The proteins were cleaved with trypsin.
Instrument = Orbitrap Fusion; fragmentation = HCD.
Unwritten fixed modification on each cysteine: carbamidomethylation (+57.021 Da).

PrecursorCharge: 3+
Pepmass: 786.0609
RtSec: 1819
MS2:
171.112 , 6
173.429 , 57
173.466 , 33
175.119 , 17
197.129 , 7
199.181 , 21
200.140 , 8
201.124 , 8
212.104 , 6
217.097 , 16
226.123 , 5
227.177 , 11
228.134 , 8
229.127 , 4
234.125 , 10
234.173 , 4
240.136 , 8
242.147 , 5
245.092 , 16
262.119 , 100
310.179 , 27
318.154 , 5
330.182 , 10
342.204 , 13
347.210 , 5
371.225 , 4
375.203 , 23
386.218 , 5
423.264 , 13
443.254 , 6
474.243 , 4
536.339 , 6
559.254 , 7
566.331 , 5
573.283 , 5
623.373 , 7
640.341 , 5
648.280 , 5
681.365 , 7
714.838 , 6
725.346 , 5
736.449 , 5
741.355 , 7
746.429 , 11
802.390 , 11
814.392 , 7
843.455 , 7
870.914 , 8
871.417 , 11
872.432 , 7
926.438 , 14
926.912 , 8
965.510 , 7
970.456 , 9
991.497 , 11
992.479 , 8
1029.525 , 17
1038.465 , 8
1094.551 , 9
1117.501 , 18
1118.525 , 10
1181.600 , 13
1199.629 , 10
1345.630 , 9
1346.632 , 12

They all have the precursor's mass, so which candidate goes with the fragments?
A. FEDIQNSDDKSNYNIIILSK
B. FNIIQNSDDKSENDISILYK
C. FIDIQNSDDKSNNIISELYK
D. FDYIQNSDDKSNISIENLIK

Option B: FNIIQNSDDKSENDISILYK. Tally of matched b and y ions: 0 for A, 11 for B, 2 for C and 1 for D.

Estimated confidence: 0.99
Identified fragments: {"234.125": "a2", "245.092": "b2-NH3", "262.119": "b2", "310.179": "y2", "347.210": "a3", "375.203": "b3", "423.264": "y3", "536.339": "y4", "623.373": "y5", "736.449": "y6", "870.914": "y15 2+", "871.417": "y15 2+ isotope", "926.438": "y16-NH3 2+", "991.497": "y17 2+", "1094.551": "y9", "1181.600": "y10"}